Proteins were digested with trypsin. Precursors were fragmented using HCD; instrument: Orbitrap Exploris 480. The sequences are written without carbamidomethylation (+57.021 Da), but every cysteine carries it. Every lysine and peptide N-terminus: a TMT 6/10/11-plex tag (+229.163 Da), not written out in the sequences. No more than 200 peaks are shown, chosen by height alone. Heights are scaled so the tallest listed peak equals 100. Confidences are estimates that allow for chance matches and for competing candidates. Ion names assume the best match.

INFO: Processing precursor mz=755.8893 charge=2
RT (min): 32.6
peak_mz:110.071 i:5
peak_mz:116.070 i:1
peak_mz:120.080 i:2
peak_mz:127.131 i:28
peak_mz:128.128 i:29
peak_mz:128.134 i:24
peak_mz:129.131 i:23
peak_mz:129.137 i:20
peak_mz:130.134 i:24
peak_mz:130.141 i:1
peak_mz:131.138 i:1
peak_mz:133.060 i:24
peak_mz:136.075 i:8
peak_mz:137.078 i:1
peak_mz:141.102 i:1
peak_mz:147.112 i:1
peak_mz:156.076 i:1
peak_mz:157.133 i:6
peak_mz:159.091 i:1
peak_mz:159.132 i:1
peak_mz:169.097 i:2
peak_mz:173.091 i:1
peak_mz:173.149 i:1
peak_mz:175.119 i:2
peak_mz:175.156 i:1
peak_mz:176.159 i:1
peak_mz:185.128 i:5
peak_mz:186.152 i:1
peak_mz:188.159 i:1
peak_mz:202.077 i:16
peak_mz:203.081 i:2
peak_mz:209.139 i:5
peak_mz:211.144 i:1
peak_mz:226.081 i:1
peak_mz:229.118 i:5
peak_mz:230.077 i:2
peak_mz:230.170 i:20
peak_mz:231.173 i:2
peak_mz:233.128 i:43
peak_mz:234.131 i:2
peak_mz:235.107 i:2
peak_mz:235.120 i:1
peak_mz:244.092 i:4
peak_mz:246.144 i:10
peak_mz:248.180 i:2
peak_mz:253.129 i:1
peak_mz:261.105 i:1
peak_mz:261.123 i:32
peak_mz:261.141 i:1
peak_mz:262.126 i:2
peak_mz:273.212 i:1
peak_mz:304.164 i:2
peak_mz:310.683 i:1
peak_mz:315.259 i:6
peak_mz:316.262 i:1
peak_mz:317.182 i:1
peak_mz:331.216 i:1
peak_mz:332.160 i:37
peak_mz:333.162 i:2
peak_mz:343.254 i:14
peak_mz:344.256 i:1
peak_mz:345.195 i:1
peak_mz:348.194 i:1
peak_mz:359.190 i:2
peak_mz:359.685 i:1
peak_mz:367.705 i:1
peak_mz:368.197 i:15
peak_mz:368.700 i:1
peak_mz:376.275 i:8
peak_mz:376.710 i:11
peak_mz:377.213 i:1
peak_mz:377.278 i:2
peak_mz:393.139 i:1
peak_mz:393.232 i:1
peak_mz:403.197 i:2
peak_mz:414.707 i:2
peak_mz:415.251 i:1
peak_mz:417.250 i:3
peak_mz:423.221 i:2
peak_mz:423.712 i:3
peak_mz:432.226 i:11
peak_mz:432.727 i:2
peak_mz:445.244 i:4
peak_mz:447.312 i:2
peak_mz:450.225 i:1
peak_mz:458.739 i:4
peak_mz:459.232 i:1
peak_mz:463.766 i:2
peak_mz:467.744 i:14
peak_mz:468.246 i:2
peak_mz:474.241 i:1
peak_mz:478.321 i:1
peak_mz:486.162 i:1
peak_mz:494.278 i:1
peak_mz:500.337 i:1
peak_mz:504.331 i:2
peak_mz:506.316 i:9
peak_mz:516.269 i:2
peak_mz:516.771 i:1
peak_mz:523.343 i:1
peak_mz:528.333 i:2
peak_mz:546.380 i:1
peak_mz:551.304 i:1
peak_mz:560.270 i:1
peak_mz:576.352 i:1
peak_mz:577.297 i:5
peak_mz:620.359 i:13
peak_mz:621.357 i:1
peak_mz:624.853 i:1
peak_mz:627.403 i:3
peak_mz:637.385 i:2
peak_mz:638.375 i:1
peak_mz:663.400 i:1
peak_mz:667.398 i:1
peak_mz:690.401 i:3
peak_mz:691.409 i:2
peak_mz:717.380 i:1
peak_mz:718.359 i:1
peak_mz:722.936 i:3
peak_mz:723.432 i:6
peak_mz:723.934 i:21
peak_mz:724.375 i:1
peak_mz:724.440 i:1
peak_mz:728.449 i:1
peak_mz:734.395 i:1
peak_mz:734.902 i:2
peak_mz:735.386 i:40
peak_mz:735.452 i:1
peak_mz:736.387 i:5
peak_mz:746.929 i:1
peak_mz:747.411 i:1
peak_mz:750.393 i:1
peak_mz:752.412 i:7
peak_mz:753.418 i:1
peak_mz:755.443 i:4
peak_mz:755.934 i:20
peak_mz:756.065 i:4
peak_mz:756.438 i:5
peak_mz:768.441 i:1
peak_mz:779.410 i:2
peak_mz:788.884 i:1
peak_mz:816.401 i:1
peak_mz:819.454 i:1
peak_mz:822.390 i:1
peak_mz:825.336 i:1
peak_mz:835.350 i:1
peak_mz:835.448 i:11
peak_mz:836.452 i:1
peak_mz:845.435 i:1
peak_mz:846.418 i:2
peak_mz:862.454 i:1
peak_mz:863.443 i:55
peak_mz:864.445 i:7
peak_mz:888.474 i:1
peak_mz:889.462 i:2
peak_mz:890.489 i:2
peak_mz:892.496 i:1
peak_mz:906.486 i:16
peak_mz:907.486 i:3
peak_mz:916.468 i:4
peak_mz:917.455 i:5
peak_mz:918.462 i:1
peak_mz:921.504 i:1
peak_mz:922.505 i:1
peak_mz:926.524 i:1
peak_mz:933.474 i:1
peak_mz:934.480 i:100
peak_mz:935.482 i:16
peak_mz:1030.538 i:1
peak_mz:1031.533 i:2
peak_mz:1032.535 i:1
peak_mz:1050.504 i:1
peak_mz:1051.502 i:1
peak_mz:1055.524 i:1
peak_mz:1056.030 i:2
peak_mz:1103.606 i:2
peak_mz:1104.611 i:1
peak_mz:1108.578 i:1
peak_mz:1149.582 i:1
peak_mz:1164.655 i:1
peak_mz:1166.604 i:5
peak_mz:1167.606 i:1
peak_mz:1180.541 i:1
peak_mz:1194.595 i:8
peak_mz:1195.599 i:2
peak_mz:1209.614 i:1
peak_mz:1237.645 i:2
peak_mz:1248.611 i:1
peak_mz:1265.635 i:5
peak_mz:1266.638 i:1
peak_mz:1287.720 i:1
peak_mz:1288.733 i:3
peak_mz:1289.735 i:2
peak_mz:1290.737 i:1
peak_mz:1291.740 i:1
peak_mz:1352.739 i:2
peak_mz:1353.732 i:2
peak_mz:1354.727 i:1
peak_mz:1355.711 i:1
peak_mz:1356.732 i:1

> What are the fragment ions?
133.060: y1 +N, 246.144: y2 +L, 317.182: y3 +A, 577.297: y5 +PY, 343.254: b1 +L, 506.316: b2 +Y, 620.359: b3 +N, 735.386: b4 +D, 863.443: b5 +Q, 934.480: b6 +A, 1031.533: b7 +P, 1194.595: b8 +Y, 1265.635: b9 +A, 229.118: y2-17, 560.270: y5-17, 717.380: b4-18, 718.359: b4-17, 845.435: b5-18, 846.418: b5-17, 916.468: b6-18, 917.455: b6-17, 1248.611: b9-17, 315.259: a1, 478.321: a2, 835.448: a5, 906.486: a6, 1166.604: a8, 1237.645: a9, 141.102: internal AP-28, 157.133: internal AL-28, 169.097: internal AP, 185.128: internal AL, 230.077: internal ND, 233.128: internal PY-28, 235.107: internal YA, 244.092: internal DQ, 261.123: internal PY, 332.160: internal APY, 393.139: internal YND, 403.197: internal APYA, 445.244: internal PYAL, 136.075: imm. Y, 230.170: cleaved tag, 127.131: reporter, 128.128: reporter, 128.134: reporter, 129.131: reporter, 129.137: reporter, 130.134: reporter, 130.141: reporter, 131.138: reporter, 137.078: imm. Y iso1, 231.173: cleaved tag iso1, 234.131: internal PY-28 iso1, 262.126: internal PY iso1, 316.262: a1 iso1, 333.162: internal APY iso1, 344.256: b1 iso1, 621.357: b3 iso1, 736.387: b4 iso1, 836.452: a5 iso1, 864.445: b5 iso1, 907.486: a6 iso1, 918.462: b6-17 iso1, 935.482: b6 iso1, 1032.535: b7 iso1, 1167.606: a8 iso1, 1195.599: b8 iso1, 1266.638: b9 iso1

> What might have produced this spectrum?
#1 LYNDQAPYALN - 0.99